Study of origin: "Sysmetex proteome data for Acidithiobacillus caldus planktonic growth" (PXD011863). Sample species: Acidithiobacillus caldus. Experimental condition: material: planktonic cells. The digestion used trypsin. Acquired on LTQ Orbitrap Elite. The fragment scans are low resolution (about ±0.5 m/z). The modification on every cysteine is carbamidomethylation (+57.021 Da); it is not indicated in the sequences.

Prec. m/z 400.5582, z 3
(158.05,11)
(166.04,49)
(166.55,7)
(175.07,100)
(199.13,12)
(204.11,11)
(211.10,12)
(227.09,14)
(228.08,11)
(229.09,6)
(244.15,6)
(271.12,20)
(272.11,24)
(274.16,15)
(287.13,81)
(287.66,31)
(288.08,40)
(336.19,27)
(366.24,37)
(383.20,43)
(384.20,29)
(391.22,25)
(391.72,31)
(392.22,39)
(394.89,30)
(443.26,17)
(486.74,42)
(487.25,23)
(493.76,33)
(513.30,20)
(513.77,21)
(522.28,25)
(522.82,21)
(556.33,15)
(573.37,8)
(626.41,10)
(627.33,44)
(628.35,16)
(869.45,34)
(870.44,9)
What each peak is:
| m/z | ion |
|---|---|
| 158.05 | y1-NH3 |
| 166.04 | y2^2+ |
| 175.07 | y1 |
| 211.10 | b2-NH3 |
| 271.12 | a3 |
| 287.13 | y4^2+ |
| 394.89 | p-H2O^3+ |
| 443.26 | y3-NH3 |
| 486.74 | y8^2+ |
| 513.77 | b9^2+ |
| 573.37 | y4 |
| 627.33 | b6 |
| 628.35 | b6 M+1 |
| 869.45 | b8 |
| 870.44 | b8 M+1 |
Peptide matches:
#1 ARAQAELERR	90%
Modified residues: none; Theoretical neutral mass: 1198.6531 Da; Error: -0.2 ppm; Matched intensity: 47%; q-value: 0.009; Neutral mass: 1198.653 Da; Order taken from the database: A1-R2, A3-E6, L7-E8